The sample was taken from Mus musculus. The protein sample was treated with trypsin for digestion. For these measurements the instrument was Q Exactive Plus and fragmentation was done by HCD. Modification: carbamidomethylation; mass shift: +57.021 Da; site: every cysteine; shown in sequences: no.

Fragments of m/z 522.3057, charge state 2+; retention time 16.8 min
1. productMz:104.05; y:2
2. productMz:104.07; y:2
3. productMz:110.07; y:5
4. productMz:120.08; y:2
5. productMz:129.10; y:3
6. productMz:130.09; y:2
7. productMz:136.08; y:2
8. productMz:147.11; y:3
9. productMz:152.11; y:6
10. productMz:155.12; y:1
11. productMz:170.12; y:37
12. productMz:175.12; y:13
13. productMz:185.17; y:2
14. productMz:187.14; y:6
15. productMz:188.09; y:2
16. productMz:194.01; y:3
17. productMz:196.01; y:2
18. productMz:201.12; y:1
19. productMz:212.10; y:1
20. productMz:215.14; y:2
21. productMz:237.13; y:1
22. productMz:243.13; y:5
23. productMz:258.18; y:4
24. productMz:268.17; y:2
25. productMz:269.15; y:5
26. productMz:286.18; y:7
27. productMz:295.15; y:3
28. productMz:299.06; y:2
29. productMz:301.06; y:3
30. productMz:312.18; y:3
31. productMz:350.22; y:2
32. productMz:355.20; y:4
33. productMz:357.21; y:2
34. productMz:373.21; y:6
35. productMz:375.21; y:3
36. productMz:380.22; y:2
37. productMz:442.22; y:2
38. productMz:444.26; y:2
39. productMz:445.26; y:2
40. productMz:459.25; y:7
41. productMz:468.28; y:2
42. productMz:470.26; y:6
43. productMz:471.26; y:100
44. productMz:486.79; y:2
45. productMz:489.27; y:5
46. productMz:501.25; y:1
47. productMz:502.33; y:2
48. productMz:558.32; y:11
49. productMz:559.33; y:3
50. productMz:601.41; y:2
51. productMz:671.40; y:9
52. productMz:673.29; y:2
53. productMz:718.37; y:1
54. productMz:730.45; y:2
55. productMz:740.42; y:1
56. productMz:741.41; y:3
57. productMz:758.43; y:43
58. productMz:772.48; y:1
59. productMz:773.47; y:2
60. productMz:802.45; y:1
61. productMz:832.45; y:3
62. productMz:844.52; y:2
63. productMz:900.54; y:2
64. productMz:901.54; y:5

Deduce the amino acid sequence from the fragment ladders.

The precursor's neutral mass is 1042.597 Da, given m/z 522.3057 and charge 2+.

In the y series, reading runs from the C-terminus and begins at water plus a proton (19.018):
y1 175.12: +156.10 = R
y2 312.18: +137.06 = H
y3 459.25: +147.07 = F
y4 558.32: +99.07 = V
y5 671.40: +113.08 = L/I
y6 758.43: +87.03 = S
Remainder from the last y ion to MH+: 285.17 = residues not identified by this step

b-ion series, N-terminus onward, starting at 1.007 (a proton):
b(n) 286.18: +285.17 = residues not identified by this step
b(n) 373.21: +87.03 = S

Together the steps give <285.17>SLVFHR, with each open stretch written as its mass. L stands for leucine or isoleucine, which have the same mass.

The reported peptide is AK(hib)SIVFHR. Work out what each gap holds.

285.17 = AK(hib) (calculated 285.169)
Peptide mass: 1042.592 Da (calculated).

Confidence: 90%
Peaks accounted for: 110.07 imm H; 120.08 imm F; 175.12 y1; 258.18 a2; 268.17 b2-H2O; 269.15 b2-NH3; 286.18 b2; 295.15 y2-NH3; 312.18 y2; 355.20 b3-H2O; 373.21 b3; 442.22 y3-NH3; 459.25 y3; 468.28 b4-H2O; 486.79 y7++; 558.32 y4; 671.40 y5; 740.42 y6-H2O; 741.41 y6-NH3; 758.43 y6